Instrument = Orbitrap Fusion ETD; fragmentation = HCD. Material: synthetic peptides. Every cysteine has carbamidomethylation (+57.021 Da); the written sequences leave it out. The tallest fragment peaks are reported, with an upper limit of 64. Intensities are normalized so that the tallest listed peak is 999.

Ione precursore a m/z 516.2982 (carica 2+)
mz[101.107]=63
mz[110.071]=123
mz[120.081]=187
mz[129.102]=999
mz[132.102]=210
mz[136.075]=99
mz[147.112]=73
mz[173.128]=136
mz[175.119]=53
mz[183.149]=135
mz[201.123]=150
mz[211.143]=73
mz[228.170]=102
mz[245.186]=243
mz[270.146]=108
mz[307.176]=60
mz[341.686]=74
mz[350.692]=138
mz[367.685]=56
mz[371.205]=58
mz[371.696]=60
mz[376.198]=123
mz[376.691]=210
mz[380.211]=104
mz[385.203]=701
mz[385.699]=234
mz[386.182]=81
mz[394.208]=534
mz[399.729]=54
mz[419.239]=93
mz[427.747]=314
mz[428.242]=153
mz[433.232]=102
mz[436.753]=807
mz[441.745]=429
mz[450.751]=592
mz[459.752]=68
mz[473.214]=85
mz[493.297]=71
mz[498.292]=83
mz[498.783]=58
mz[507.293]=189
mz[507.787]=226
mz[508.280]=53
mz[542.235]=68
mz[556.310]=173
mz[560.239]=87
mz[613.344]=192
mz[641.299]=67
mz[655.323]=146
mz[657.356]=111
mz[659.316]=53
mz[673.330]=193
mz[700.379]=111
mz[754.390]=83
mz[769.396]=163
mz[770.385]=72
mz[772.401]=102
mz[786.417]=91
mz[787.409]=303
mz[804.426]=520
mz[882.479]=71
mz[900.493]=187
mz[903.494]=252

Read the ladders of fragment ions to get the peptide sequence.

The precursor ion at m/z 516.2982 carries charge 2+, so its neutral mass is 1030.582 Da.

Series: y; read from: C-terminus; start: water plus a proton (19.018):
y1 132.102: +113.084 = L/I
y2 245.186: +113.084 = L/I
y ion 556.310: +311.124 = an unassigned stretch
y ion 657.356: +101.046 = T
y ion 804.426: +147.070 = F
y ion 903.494: +99.068 = V
End of the y ladder to MH+: 128.10 = K

The b ions, taken from the N-terminus, build up from a proton (1.007):
b2 228.170: +227.163 = a gap (could be K + V, in either order)
b ion 613.344: +385.174 = an unassigned stretch
b ion 700.379: +87.035 = S
b ion 787.409: +87.030 = S
b ion 900.493: +113.084 = L/I
The gap from the last b ion to the whole peptide (MH+, less water) is 113.09, which corresponds to L/I

Across the two ladders, b 613.344 to the complement of y 556.310: 137.06 = H

The peptide comes out as KVFTHSSLL, calculated mass 1030.581 Da. These steps cannot tell L from I.

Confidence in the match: confident, 99%
Identified fragments: 101.107 = a1, 110.071 = immonium H, 120.081 = immonium F, 132.102 = y1, 173.128 = SL-CO internal, 201.123 = SL internal, 211.143 = b2-NH3, 228.170 = b2, 245.186 = y2, 307.176 = b5(2+), 341.686 = b6-H2O(2+), 350.692 = b6(2+), 385.203 = b7-H2O(2+), 385.699 = b7-NH3(2+), 386.182 = FTH internal, 394.208 = b7(2+), 441.745 = b8-H2O(2+), 450.751 = b8(2+), 473.214 = FTHS internal, 507.293 = precursor-H2O(2+), 507.787 = precursor-NH3(2+), 508.280 = precursor-NH3(2+) isotope, 556.310 = y5, 613.344 = b5, 657.356 = y6, 700.379 = b6, 769.396 = b7-H2O, 770.385 = b7-NH3, 786.417 = y7-H2O, 787.409 = b7, 804.426 = y7, 882.479 = b8-H2O, 900.493 = b8, 903.494 = y8